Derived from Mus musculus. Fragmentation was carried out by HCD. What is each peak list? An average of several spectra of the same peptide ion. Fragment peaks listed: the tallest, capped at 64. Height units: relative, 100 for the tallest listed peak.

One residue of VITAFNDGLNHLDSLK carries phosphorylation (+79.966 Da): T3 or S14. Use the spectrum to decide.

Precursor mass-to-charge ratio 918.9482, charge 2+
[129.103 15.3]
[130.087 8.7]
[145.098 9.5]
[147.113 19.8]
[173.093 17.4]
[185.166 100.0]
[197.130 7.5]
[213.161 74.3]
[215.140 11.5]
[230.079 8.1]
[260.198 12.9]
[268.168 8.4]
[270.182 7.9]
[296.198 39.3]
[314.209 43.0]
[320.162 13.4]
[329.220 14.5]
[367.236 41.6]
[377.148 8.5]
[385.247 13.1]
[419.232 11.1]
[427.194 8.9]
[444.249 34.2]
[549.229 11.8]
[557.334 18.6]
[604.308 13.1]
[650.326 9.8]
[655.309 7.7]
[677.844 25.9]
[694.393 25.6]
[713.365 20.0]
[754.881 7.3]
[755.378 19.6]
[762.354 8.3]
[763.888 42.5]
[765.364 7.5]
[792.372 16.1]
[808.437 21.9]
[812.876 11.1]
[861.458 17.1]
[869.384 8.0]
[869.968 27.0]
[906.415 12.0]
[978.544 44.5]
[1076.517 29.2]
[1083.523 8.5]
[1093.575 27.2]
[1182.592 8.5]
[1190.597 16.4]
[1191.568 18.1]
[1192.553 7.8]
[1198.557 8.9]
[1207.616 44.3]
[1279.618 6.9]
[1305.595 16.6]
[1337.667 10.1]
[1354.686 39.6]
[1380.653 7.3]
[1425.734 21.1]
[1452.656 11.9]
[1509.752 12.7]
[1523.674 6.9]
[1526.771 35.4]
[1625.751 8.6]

The modification is placed on S14, which gives VITAFNDGLNHLDS[Phospho]LK. Agreement with b3 at 314.209, y9 at 1076.517 and y11 at 1305.595 is found for S14 but not for T3.

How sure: almost certain, 99%
Fragment ions:
ion	m/z
y1-18	129.103
y1-17	130.087
int. TA-28	145.098
y1	147.113
int. TA	173.093
a2	185.166
int. IT-18	197.130
b2	213.161
int. IT	215.140
int. ND	230.079
y2	260.198
b3-18	296.198
b3	314.209
int. TAF	320.162
y3-98	329.220
b4-18	367.236
int. FND	377.148
b4	385.247
y3	427.194
y4-98	444.249
y5-98	557.334
y11-98^2+	604.308
y5	655.309
y12-98^2+	677.844
y6-98	694.393
y13-98^2+	713.365
y13^2+	762.354
y14-98^2+	763.888
y6	792.372
y7-98	808.437
y14^2+	812.876
prec-98^2+	869.968
y7	906.415
y9-98	978.544
y9	1076.517
y10-98	1093.575
b11	1182.592
y11-98	1207.616
y11	1305.595
y12-98	1354.686
y13-98	1425.734
y12	1452.656
y13	1523.674
y14-98	1526.771